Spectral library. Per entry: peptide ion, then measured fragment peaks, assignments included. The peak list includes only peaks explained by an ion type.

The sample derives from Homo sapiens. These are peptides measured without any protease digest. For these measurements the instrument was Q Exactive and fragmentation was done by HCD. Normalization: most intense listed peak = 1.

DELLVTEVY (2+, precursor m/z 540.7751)
182.081  1.000 y1
358.161  0.542 b3
136.075  0.521 imm Y
245.077  0.354 b2
471.244  0.284 b4
231.097  0.201 TE internal
281.149  0.194 y2
217.082  0.139 a2
330.166  0.136 a3
570.312  0.101 b5
782.391  0.066 b7-H2O
653.349  0.065 b6-H2O
201.123  0.061 VT internal
443.250  0.060 a4
183.113  0.051 VT-H2O internal
213.087  0.050 TE-H2O internal
671.359  0.049 b6
227.175  0.044 LL internal
429.234  0.036 VTEV internal
203.102  0.036 TE-CO internal
243.135  0.030 EL internal
229.118  0.028 EV internal
How sure: almost certain

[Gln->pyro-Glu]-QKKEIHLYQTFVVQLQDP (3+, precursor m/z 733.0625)
231.098  1.000 y2
750.409  0.668 b12 2+ iso1
749.907  0.491 b12 2+
863.972  0.464 b14 2+ iso1
799.942  0.420 b13 2+ iso1
700.875  0.350 b11 2+ iso1
244.093  0.329 QD internal
799.441  0.262 b13 2+
213.087  0.255 y2-H2O
863.471  0.254 b14 2+
228.134  0.239 VQ internal
700.372  0.226 b11 2+
357.177  0.220 LQD internal
242.150  0.212 QL internal
920.513  0.195 b15 2+ iso1
1499.809  0.189 b12 iso1
1598.879  0.173 b13 iso1
1498.806  0.138 b12
1597.871  0.113 b13
1042.057  0.111 b17 2+ iso1
860.503  0.109 b7
920.013  0.103 b15 2+
1400.741  0.102 b11 iso1
610.357  0.092 b5
485.236  0.091 QLQD internal
341.146  0.086 y3-H2O
1399.740  0.086 b11
854.965  0.085 b14-NH3 2+
691.867  0.082 b11-H2O 2+ iso1
747.413  0.079 b6
214.155  0.074 QL-CO internal
1023.571  0.072 b8
627.339  0.070 b10 2+ iso1
1152.623  0.067 b9 iso1
691.367  0.067 b11-H2O 2+
1041.554  0.065 b17 2+
626.837  0.064 b10 2+
1151.625  0.064 b9
359.155  0.063 y3
240.134  0.062 b2
251.151  0.056 IH internal
How sure: almost certain

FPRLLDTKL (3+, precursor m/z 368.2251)
120.080  1.000 imm F
595.355  0.225 PRLLD internal
478.300  0.130 y8 2+
696.403  0.103 PRLLDT internal
230.150  0.067 TK internal
361.244  0.063 y3
132.102  0.045 y1
469.790  0.043 y8-NH3 2+
260.197  0.037 y2
254.161  0.029 PR internal
480.329  0.027 PRLL internal
476.271  0.023 y4
469.294  0.022 y8-H2O 2+
742.423  0.022 b6
319.202  0.020 y8 3+
212.139  0.019 TK-H2O internal
514.314  0.013 b4
401.229  0.012 b3
498.301  0.011 RLLD internal
How sure: almost certain

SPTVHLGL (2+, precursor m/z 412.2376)
368.721  1.000 y7 2+
157.097  0.787 a2
639.382  0.406 y6
185.092  0.353 b2
439.266  0.329 y4
338.182  0.324 TVH internal
189.123  0.273 y2
110.071  0.273 imm H
132.102  0.255 y1
435.235  0.251 PTVH internal
451.266  0.181 TVHL internal
251.150  0.164 HL internal
171.113  0.128 y2-H2O
538.334  0.122 y5
237.135  0.108 VH internal
522.267  0.087 b5
302.208  0.086 y3
407.239  0.084 VHLG internal
736.433  0.081 y7
548.319  0.079 PTVHL internal
621.371  0.074 y6-H2O
504.256  0.074 b5-H2O
403.231  0.064 precursor-H2O 2+
350.218  0.057 VHL internal
320.172  0.057 TVH-H2O internal
605.341  0.054 PTVHLG internal
268.130  0.053 b3-H2O
494.274  0.051 a5
199.108  0.051 PT internal
261.637  0.050 b5 2+
223.156  0.043 HL-CO internal
How sure: almost certain